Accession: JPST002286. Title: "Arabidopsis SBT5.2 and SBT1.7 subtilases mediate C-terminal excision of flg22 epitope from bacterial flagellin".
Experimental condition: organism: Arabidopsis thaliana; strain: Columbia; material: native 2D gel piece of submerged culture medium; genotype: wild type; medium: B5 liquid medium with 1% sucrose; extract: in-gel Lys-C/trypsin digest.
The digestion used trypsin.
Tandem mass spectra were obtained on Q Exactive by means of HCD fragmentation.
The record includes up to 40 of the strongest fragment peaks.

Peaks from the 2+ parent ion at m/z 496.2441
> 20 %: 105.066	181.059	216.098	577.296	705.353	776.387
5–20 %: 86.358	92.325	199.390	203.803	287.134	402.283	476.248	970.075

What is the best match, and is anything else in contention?
* SQAQTSVDR (99%)

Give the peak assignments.
b2	216.098
y7	776.387
y5	577.296
y6	705.353
b3	287.134
y4	476.248

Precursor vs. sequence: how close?
Since the calculated m/z is 496.2438, the error works out to +0.6 ppm.